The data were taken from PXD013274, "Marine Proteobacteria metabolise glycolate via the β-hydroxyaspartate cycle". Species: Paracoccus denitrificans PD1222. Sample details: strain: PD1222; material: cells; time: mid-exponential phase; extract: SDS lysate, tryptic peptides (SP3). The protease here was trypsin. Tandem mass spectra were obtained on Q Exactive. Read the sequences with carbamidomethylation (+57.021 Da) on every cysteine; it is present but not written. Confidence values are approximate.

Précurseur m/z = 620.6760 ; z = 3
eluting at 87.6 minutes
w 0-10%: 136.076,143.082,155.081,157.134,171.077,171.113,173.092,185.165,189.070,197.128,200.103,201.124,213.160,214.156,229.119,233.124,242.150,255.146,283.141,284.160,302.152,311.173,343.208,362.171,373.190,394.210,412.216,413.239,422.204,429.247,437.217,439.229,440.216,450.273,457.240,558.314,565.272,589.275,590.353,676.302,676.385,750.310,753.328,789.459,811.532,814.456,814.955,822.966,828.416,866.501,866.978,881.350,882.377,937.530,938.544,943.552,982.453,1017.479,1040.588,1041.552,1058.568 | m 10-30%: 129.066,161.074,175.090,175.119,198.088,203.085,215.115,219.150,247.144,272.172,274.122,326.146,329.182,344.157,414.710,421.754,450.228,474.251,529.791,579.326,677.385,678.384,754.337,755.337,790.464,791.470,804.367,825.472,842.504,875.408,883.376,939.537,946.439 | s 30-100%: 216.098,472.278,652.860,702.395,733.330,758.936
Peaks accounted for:
- 175.119: y(1) +R
- 272.172: y(2) +P
- 842.504: y(7)
- 421.754: y(7)^2+
- 943.552: y(8) +T
- 472.278: y(8)^2+
- 1058.568: y(9) +D
- 529.791: y(9)^2+
- 579.326: y(10)^2+ +V
- 652.860: y(11)^2+ +F
- 702.395: y(12)^2+ +V
- 758.936: y(13)^2+ +I
- 822.966: y(14)^2+ +Q
- 129.066: b(2) +GA
- 216.098: b(3) +S
- 344.157: b(4) +Q
- 457.240: b(5) +I
- 255.146: y(2)-NH3
- 558.314: y(4)-NH3
- 825.472: y(7)-NH3
- 413.239: y(7)-NH3^2+
- 1041.552: y(9)-NH3
- 814.456: y(14)-NH3^2+
- 198.088: b(3)-H2O
- 326.146: b(4)-H2O
- 439.229: b(5)-H2O
- 440.216: b(5)-NH3
- 429.247: a(5)
- 155.081: internal-PG
- 171.113: internal-GI
- 185.165: internal-IV-CO
- 213.160: internal-IV
- 214.156: internal-QI-CO
- 219.150: internal-VF-CO
- 242.150: internal-QI
- 247.144: internal-VF
- 311.173: internal-SQI-H2O
- 329.182: internal-SQI
- 362.171: internal-FVD
- 814.955: y(14)-NH3^2+ M+1
Best candidate: GASQIVFVDTPGIFRPR
Estimated confidence: high, 99%
Modifications: none
Calculated mass: 1859.0054 Da
Explained intensity: 58%
Bond coverage: 11 of 16
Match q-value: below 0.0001
Protein: GTPase Era (era, A1AZ38)
Organism: Paracoccus denitrificans
Precursor neutral mass: 1859.006 Da
Another precursor seems to contribute: MAAVMAGLTAAAAGSDMAPR/3 at m/z 621.63, with b(2) 203.085, b(3) 274.122, y(3) 343.208, b(4) 373.190, y(4) 474.251, y(5) 589.275, y(7) 733.330, y(8) 804.367, y(9) 875.408, y(10) 946.439, y(11) 1017.479